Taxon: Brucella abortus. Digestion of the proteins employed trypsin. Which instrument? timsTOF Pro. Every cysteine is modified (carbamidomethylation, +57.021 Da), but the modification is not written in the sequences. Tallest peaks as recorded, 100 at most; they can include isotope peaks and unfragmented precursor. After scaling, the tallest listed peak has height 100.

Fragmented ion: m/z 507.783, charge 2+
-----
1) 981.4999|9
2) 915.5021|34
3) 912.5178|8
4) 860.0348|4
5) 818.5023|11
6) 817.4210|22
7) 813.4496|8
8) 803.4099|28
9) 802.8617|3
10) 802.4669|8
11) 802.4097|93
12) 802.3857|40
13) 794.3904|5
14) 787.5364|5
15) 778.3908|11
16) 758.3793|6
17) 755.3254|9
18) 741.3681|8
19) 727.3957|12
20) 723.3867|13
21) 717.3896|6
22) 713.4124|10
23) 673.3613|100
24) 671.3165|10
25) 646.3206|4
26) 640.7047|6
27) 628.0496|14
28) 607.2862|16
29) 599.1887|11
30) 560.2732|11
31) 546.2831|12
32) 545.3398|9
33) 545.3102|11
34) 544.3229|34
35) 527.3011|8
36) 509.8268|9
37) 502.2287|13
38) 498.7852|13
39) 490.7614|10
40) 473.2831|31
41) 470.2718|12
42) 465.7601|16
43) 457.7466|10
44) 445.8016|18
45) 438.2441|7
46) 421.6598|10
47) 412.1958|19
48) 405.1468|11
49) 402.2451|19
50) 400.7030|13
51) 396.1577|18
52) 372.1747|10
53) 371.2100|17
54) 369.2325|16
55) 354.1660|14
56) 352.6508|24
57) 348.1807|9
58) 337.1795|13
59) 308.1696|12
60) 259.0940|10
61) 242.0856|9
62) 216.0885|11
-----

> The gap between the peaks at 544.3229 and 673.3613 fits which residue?
Difference 129.0384, in line with glutamate (E) (residue mass 129.0426).

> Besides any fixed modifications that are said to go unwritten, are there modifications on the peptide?
None to report.

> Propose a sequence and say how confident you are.
VLEEAANIR
Est. probability: 99%

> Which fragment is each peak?
y3 +NIR at 402.2451; y4 +A at 473.2831; y5 +A at 544.3229; y6 +E at 673.3613; y6++ at 337.1795; y7 +E at 802.4097; y8 +L at 915.5021; y5-NH3 at 527.3011; parent-H2O++ at 498.7852; internal LEE-H2O at 354.1660; internal LEE at 372.1747; y7 isotope at 803.4099

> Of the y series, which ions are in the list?
y3, y4, y5, y6, y7 and y8.

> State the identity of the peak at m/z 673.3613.
It is y6 at m/z 673.3613: the last 6 residues (EAANIR), charge 1+.